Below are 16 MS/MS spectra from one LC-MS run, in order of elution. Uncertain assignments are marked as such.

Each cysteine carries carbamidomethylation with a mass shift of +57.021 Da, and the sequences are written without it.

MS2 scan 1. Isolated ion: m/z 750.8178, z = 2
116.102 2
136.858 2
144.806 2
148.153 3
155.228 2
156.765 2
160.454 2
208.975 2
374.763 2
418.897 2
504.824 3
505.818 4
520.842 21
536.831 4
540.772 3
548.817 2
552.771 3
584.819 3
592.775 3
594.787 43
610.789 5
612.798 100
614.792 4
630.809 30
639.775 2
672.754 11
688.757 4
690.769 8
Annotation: -
Possible identities: not identified

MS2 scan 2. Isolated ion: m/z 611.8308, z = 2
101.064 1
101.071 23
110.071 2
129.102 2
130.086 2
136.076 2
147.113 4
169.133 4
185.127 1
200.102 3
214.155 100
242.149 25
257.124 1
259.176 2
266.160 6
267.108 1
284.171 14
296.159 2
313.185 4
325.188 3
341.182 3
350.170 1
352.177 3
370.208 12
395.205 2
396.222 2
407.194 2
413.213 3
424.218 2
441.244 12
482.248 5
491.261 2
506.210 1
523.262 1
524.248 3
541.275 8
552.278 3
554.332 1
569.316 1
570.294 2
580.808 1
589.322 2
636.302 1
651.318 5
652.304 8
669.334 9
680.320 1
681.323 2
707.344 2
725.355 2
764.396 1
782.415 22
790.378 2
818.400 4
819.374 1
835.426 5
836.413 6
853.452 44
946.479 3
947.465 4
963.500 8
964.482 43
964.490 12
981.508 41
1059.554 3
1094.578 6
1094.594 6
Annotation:
782.415,y6
853.452,y7
981.508,y8
491.261,y8^2
1094.594,y9
242.149,b2
370.208,b3
441.244,b4
964.482,y8-NH3
424.218,b4-NH3
101.071,a1
214.155,a2
200.102,int. QA
313.185,int. LQA
110.071,immonium H
Possible identities:
* QLQARAHWGR [0.30]

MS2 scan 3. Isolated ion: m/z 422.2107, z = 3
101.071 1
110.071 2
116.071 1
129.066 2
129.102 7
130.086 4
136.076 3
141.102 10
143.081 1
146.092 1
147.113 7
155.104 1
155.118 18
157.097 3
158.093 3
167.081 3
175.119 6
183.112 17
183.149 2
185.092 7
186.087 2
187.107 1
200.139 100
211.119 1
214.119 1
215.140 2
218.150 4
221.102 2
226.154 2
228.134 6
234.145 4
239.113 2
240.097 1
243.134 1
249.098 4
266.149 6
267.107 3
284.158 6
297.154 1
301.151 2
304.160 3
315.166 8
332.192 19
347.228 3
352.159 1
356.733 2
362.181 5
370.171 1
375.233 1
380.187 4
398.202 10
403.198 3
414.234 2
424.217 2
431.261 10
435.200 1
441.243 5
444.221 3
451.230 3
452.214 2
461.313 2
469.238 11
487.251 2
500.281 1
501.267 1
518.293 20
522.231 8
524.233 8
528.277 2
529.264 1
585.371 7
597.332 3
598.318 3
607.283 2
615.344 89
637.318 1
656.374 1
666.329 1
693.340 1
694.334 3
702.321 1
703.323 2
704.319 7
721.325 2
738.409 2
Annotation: -
Possible identities: unassigned

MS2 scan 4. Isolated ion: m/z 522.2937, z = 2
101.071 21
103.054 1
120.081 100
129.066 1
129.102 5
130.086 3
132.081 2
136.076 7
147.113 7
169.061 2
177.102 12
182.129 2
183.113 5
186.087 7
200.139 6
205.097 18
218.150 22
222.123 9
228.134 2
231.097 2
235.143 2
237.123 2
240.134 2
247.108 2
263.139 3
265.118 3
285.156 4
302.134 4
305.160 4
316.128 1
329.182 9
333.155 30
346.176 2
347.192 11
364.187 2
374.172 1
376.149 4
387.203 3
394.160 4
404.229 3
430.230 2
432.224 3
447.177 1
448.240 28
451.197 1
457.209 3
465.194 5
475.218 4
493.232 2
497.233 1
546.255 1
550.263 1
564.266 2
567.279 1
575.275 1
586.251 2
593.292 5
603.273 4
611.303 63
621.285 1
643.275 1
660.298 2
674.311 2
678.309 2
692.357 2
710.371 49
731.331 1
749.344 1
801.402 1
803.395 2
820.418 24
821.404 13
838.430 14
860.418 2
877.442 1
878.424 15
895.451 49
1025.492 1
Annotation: -
Possible identities: unknown

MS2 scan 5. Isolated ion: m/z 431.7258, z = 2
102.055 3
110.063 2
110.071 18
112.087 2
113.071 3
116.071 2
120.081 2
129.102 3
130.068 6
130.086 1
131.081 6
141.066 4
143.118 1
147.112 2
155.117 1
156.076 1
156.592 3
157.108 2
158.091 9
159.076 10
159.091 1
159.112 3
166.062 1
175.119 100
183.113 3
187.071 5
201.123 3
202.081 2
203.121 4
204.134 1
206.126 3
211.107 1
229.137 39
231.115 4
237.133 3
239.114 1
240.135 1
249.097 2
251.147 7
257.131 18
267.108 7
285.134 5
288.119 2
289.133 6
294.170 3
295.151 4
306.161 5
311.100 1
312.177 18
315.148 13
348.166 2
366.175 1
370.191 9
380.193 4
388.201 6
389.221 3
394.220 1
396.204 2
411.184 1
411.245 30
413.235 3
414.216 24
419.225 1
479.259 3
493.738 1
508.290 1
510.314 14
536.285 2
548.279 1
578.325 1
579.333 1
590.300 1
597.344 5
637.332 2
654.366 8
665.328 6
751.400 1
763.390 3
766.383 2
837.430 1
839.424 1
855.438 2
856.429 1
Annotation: -
Possible identities: none found
Part of the spectrum fits: TGEVLHEVSNGSVVHR (4+, m/z 430.72): b2 159.076, y1 175.119, b3 288.119, y2 312.177, y3 411.245, y4 510.314, y5 597.344, b6 637.332, y6 654.366, y8 855.438

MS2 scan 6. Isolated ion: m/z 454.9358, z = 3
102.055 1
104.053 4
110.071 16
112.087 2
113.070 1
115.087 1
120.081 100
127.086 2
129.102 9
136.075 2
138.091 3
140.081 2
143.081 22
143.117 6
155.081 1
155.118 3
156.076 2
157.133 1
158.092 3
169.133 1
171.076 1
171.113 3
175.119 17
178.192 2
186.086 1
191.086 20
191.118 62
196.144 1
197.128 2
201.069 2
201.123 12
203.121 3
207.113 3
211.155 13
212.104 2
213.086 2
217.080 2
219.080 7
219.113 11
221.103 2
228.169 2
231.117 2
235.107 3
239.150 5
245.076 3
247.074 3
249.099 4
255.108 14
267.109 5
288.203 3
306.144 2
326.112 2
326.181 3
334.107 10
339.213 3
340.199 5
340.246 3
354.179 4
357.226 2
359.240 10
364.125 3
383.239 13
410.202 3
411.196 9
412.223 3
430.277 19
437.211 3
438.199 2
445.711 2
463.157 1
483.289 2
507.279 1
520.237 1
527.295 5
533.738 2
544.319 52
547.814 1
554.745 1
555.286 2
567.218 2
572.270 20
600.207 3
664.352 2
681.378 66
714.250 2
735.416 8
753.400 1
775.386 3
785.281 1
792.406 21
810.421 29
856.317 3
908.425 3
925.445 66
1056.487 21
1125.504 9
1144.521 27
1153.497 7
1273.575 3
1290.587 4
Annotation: -
Possible identities: unidentified

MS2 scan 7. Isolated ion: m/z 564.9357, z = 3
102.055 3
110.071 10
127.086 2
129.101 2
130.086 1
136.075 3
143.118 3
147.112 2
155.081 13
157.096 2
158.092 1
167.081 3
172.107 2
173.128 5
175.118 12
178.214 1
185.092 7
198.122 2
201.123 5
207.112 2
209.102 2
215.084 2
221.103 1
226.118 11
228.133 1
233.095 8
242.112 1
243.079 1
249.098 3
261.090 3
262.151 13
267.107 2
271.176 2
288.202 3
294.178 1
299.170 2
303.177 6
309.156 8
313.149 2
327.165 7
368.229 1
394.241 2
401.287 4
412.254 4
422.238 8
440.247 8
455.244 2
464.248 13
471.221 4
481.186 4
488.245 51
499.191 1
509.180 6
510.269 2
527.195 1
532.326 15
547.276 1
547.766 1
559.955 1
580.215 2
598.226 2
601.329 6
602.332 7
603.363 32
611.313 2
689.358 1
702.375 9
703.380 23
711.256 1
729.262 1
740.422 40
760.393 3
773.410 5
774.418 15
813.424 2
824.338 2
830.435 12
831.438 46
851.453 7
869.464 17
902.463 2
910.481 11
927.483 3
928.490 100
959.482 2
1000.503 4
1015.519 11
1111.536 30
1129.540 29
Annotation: -
Possible identities: unidentified
Part of the spectrum fits: ISPGATLPESR (2+, m/z 564.31): y1 175.118, b2 201.123, y2 262.151, y4 488.245, y5 601.329, y6 702.375, y7 773.410, y8 830.435, y9 927.483

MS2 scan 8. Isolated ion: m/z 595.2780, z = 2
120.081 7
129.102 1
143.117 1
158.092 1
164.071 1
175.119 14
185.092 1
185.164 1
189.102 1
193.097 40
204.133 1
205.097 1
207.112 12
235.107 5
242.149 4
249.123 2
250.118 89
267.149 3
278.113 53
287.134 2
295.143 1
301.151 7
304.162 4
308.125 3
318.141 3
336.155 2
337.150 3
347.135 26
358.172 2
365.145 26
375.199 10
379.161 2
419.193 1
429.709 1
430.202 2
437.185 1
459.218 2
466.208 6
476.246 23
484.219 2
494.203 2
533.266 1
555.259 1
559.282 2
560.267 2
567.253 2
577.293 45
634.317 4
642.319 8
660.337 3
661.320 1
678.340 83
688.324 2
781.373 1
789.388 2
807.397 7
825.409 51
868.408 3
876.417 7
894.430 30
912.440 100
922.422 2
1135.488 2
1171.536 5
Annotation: -
Possible identities: unassigned

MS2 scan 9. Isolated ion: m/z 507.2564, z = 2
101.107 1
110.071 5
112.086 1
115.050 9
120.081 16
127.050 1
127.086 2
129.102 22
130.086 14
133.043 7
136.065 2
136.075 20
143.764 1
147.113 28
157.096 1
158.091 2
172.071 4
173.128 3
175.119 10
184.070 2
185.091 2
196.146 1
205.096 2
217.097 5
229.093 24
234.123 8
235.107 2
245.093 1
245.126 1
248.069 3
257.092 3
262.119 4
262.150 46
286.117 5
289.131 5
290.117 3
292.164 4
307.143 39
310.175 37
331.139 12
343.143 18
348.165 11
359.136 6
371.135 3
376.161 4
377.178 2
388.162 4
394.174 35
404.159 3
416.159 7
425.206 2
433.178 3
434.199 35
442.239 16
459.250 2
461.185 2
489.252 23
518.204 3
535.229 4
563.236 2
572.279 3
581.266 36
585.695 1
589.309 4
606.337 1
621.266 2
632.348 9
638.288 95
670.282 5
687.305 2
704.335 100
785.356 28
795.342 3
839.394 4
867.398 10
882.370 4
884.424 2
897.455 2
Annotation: -
Possible identities: unassigned

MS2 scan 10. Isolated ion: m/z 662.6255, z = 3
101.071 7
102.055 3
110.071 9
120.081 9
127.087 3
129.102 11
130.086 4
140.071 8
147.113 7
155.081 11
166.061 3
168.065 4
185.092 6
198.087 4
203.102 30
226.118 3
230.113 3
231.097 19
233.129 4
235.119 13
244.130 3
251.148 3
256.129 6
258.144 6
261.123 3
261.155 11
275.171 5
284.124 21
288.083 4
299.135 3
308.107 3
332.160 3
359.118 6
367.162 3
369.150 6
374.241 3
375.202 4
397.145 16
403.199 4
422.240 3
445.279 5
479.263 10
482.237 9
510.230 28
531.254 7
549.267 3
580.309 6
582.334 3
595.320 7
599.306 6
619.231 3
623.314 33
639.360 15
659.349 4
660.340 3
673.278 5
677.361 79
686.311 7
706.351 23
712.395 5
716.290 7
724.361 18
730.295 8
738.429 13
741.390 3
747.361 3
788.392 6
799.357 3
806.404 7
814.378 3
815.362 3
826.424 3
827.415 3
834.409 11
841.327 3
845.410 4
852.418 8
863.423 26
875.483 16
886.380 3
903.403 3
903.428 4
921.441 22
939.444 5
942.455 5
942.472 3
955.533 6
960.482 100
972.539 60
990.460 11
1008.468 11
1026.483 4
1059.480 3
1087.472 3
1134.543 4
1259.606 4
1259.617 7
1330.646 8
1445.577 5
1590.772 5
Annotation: -
Possible identities: not identified
Part of the spectrum fits: DSGHLLTQSSPGEPTGFQK (3+, m/z 662.66): y1 147.113, y2 275.171, b4 397.145, y3 422.240, y4 479.263, b5 510.230, y5 580.309, b6 623.314, y6 677.361, b7 724.361, y7 806.404, b8 852.418, y8 863.423, y9 960.482, b10 1026.483, y11 1134.543

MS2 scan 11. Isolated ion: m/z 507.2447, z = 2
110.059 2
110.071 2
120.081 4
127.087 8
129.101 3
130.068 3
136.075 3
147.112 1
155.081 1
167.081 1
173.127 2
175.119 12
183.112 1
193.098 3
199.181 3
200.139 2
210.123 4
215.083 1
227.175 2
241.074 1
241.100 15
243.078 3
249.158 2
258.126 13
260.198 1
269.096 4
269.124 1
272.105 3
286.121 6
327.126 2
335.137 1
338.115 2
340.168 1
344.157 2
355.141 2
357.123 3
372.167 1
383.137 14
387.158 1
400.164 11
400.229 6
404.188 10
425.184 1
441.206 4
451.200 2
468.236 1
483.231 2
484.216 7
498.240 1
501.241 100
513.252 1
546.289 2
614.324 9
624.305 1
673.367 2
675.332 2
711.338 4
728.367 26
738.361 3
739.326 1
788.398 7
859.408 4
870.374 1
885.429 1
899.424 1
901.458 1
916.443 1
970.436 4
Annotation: -
Possible identities: no peptide assigned

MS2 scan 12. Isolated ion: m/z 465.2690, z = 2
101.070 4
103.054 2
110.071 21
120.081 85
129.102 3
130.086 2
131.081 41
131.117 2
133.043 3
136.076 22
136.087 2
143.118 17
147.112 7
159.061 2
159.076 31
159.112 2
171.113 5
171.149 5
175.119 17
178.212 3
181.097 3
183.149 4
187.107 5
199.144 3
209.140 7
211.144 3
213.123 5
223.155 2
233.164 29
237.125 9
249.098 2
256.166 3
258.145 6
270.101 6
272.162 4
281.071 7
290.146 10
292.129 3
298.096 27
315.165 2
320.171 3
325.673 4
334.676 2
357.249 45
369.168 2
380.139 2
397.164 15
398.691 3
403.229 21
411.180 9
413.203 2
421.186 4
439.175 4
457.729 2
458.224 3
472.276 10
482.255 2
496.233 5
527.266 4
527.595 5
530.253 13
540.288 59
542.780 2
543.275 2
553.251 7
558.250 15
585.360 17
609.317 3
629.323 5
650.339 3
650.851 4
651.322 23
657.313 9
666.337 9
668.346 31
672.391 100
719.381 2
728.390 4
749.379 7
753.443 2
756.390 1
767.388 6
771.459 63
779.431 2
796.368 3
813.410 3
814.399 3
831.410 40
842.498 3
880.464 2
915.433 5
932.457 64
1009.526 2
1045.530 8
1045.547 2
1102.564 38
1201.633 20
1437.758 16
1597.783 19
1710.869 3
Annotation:
147.112,y1
672.391,y6
771.459,y7
842.498,y8
159.076,b2
258.145,b3
129.102,y1-H2O
130.086,y1-NH3
753.443,y7-H2O
131.081,a2
413.203,int. PVSE
Possible identities:
* SAVLPVSEK [0.30]

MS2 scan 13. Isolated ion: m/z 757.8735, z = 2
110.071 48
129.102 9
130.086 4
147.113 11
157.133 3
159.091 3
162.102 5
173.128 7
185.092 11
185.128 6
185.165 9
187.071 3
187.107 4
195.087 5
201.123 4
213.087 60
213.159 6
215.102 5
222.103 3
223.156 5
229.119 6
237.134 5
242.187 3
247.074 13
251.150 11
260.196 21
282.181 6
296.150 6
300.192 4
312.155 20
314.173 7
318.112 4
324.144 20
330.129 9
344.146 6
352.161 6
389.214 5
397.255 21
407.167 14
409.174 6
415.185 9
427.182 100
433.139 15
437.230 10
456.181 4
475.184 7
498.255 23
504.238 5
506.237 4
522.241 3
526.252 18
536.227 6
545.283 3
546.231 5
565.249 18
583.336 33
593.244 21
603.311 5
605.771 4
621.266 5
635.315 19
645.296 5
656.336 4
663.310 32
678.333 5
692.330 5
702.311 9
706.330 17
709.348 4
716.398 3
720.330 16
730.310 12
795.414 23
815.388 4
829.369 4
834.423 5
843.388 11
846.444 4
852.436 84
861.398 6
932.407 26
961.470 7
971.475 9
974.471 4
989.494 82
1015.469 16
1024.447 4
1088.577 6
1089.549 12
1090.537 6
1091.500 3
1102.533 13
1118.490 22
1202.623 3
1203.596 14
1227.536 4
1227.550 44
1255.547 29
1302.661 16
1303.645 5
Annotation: -
Possible identities: unknown

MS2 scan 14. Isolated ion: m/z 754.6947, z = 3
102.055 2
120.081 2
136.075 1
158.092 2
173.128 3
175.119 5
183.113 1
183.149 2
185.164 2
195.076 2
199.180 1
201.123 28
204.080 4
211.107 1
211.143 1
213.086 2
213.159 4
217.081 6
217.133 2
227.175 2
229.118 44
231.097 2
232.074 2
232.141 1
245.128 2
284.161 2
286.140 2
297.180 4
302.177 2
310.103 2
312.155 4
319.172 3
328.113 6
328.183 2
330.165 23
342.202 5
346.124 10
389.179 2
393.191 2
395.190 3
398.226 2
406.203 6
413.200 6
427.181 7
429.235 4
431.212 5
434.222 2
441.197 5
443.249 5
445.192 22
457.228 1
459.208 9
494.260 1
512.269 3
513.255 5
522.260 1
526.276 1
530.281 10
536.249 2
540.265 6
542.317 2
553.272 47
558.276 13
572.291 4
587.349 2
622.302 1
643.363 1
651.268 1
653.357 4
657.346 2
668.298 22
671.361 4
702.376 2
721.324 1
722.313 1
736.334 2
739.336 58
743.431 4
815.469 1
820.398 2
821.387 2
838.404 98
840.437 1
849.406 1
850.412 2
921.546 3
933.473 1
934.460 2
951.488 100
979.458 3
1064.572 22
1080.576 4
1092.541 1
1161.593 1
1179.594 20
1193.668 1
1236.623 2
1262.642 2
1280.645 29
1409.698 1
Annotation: -
Possible identities: not identified

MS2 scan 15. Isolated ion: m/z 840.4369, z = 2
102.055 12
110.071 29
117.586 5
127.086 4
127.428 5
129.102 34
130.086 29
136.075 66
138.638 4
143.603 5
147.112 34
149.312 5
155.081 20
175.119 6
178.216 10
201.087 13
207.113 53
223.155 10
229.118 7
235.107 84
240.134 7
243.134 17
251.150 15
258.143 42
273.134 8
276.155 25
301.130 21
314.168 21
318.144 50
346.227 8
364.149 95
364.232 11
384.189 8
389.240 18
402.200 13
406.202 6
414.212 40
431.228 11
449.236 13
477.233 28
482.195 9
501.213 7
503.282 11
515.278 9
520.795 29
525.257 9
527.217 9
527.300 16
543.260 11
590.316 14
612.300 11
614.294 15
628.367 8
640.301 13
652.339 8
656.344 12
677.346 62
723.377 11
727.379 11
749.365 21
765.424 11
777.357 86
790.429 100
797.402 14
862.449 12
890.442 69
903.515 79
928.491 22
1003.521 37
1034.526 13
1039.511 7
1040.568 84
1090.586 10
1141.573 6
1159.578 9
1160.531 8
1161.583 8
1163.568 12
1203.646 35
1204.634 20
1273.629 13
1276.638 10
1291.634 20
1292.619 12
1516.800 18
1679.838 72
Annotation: -
Possible identities: unknown

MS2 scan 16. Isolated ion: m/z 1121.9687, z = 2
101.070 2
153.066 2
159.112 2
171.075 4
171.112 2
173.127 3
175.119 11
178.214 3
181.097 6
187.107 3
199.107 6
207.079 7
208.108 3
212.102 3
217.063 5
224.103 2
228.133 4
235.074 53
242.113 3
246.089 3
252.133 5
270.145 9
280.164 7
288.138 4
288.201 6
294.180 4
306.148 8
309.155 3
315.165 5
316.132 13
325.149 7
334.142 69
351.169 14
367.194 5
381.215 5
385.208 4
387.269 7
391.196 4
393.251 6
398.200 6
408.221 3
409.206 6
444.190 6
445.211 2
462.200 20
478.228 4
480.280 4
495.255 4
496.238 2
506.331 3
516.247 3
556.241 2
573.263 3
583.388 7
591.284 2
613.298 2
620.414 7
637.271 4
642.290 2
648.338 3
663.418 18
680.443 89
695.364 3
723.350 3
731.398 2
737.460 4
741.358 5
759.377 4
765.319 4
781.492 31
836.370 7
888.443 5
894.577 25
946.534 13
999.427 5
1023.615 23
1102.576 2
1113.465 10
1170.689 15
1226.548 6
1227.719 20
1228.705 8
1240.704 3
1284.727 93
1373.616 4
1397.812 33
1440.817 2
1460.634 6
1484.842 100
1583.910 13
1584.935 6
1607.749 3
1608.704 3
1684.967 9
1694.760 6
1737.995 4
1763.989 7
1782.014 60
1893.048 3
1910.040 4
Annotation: -
Possible identities: unknown

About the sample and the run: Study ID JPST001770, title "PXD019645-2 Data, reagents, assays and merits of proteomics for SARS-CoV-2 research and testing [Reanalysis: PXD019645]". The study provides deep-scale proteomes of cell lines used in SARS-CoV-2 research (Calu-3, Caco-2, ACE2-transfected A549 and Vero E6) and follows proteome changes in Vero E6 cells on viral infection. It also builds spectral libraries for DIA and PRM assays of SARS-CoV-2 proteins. Enzymatic digestion was performed using trypsin. Spectrometer: Orbitrap Fusion Lumos.